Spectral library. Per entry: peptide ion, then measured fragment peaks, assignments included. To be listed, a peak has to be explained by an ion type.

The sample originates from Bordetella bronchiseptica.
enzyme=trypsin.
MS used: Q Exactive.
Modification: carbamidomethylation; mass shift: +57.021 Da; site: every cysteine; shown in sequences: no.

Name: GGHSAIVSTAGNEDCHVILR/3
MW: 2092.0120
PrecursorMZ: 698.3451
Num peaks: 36
102.06 6 imm(E)
110.07 100 imm(H)
145.10 4 int(TA-CO)
157.13 6 int(AI-CO)
173.09 7 int(TA)
175.12 31 y1
185.13 5 int(AI)
185.17 5 int(IV-CO)
195.09 6 int(GH)
213.16 4 int(IV)
224.12 6 a3
225.10 9 int(HS)
234.10 16 b3-H2O
252.11 31 b3
272.16 8 int(SAI)
288.20 15 y2
311.14 4 a4
321.13 7 b4-H2O
339.14 14 b4
392.17 16 b5-H2O
399.22 4 y6++
401.29 20 y3
410.18 18 b5
495.27 5 a6
500.36 17 y4
505.25 8 b6-H2O
523.26 18 b6
622.33 8 b7
637.41 11 y5
797.45 14 y6
912.47 12 y7
1041.52 7 y8
1155.55 5 y9
1212.58 15 y10
1283.62 8 y11
1471.70 8 y13
Est. probability: 0.99

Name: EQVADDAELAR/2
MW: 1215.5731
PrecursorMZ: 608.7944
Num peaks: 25
102.06 27 a1
143.12 8 int(VA-CO)
158.09 9 y1-NH3
159.08 8 int(AD-CO)
171.11 7 int(VA)
175.12 32 y1
187.07 6 int(AD)
229.13 8 y2-NH3
230.11 5 a2
240.10 100 b2-H2O
241.08 13 b2-NH3
246.16 12 y2
258.11 54 b2
302.10 7 int(ADD)
339.17 27 b3-H2O
357.18 5 b3
359.24 19 y3
488.28 10 y4
559.32 49 y5
674.35 44 y6
789.37 51 y7
842.40 6 y8-H2O
860.41 95 y8
959.48 57 y9
1070.52 5 y10-NH3
Est. probability: 0.99

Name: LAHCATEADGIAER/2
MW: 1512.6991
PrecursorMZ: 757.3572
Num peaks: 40
110.07 100 imm(H)
112.09 3 imm(R-NH3)
157.13 3 a2
158.09 3 y1-NH3
175.12 19 y1
181.11 4 int(AH-CO)
185.13 2 b2
201.09 1 int(EA)
204.08 2 int(CA-CO)
209.10 15 int(AH)
232.08 2 int(CA)
270.10 3 int(HC-CO)
298.10 21 int(HC)
304.18 10 b3-H2O
322.19 37 b3
333.12 1 int(CAT)
358.17 3 y3-NH3
369.14 7 int(AHC)
375.20 5 y3
440.17 2 int(AHCA)
454.22 3 a4
482.22 8 b4
525.26 2 a5
545.30 36 y5
553.26 5 b5
643.30 1 y6-NH3
654.31 2 b6
656.29 2 y12-H2O++
660.33 5 y6
665.30 16 y12++
700.82 4 y13++
731.37 13 y7
860.41 9 y8
961.46 21 y9
1014.49 2 y10-H2O
1032.50 32 y10
1174.52 2 y11-H2O
1175.50 3 y11-NH3
1192.53 40 y11
1329.59 2 y12
Est. probability: 0.99

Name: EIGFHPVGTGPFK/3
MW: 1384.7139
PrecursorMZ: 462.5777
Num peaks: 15
102.06 8 a1
110.07 100 imm(H)
120.08 38 imm(F)
129.10 19 y1-H2O
130.09 18 y1-NH3
147.11 19 y1
215.14 17 a2
225.12 6 b2-H2O
342.16 25 int(GFH)
391.24 8 y3
448.25 8 y4
470.26 6 y9++
606.32 13 y6
784.44 5 y8-H2O
802.44 33 y8
Est. probability: 0.99